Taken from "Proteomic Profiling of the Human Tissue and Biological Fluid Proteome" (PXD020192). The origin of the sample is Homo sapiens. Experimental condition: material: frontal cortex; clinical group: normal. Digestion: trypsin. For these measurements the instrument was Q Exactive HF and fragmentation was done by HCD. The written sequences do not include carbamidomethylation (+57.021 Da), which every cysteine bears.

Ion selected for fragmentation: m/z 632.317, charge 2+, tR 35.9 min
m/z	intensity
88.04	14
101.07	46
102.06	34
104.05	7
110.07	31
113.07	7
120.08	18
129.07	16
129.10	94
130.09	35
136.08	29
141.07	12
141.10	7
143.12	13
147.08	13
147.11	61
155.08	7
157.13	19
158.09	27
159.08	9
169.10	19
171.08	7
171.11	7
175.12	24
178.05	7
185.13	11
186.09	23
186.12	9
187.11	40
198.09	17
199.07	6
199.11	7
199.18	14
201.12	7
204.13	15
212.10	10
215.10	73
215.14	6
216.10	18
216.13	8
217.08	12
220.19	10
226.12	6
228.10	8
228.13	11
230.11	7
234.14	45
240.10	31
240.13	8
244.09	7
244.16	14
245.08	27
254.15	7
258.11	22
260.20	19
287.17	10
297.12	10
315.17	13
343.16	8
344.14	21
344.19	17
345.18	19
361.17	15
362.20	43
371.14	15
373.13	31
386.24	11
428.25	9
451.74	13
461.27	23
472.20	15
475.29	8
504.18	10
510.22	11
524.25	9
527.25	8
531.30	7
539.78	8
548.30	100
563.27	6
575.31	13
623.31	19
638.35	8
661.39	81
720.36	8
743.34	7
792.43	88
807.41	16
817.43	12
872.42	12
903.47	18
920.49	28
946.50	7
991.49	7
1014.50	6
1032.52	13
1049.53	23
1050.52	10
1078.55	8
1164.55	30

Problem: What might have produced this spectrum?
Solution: VDEQMLSVQSK
Assignment confidence: 99%
Other candidates: -

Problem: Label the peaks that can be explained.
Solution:
548.30	y5
129.10	y1-18
792.43	y7
661.39	y6
215.10	b2
147.11	y1
101.07	immonium Q
234.14	y2
362.20	y3
187.11	a2
130.09	y1-17
102.06	immonium E
373.13	internal DEQ
240.10	internal EQ-18
1164.55	y10
920.49	y8
245.08	internal DE
461.27	y4
1049.53	y9
258.11	internal EQ
344.14	b3
345.18	y3-17
623.31	precursor-18^2
216.10	internal QS
903.47	y8-17
344.19	y3-18
198.09	internal QS-18
472.20	b4
88.04	immonium D
315.17	internal SVQ
451.74	y8-18^2
217.08	internal DE-28
228.13	internal VQ
504.18	internal DEQM
428.25	internal LSVQ
216.13	y2-18
104.05	immonium M
201.12	internal LS
230.11	internal EQ-28

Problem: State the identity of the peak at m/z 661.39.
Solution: m/z 661.39 corresponds to y6, i.e. the last 6 residues (LSVQSK), charge 1+.

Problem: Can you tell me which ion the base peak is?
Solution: The ion observed at m/z 548.30 is y5. It represents the last 5 residues (SVQSK), charge 1+.

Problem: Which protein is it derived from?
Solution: Tubulin beta-4A chain (TUBB4A, P04350), residues 326 to 336.

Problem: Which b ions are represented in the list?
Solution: b2, b3 and b4.